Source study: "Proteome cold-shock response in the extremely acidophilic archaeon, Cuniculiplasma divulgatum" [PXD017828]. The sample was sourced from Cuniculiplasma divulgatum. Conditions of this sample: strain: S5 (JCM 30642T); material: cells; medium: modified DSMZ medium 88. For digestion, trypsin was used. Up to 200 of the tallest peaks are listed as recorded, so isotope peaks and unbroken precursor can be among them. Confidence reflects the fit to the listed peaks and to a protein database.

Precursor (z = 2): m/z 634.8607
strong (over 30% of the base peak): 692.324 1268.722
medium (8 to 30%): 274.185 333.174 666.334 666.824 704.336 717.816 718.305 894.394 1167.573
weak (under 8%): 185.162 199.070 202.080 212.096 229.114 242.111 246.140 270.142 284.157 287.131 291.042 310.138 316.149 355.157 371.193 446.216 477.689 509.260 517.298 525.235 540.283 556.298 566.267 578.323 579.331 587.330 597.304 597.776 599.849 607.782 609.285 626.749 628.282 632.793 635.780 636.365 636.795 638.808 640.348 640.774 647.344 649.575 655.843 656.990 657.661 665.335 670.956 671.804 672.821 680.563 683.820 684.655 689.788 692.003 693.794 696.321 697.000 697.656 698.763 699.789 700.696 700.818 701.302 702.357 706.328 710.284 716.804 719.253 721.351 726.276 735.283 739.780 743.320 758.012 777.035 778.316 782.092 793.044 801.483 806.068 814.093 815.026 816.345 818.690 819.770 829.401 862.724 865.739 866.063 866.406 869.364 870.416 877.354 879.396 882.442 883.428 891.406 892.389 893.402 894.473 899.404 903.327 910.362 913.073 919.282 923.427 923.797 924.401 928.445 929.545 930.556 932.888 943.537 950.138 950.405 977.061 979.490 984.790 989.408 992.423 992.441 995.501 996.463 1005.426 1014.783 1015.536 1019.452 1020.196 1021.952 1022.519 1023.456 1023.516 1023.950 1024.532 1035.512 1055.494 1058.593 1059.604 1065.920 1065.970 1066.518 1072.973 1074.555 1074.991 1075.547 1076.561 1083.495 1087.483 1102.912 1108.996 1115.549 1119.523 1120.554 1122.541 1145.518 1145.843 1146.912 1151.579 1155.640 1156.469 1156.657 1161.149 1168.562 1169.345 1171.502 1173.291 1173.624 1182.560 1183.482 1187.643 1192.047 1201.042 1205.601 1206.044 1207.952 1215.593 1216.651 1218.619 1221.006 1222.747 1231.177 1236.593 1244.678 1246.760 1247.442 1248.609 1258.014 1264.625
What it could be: {"IPEQSIIVDVR": "fairly confident"}
Modifications: none
Formula: C56H97N15O18
Intensity explained: 18%
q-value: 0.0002
Protein: tRNA sulfurtransferase (thiI, A0A1N5V6H9)
Position in protein: 395-405
Taxon: Cuniculiplasma divulgatum
Annotated peaks: y2 (274.185), y7 (801.483), y8 (929.545), y9 (1058.593), y10 (1155.640), y10++ (578.323), precursor (1268.722), y8 M+1 (930.556), y9 M+1 (1059.604)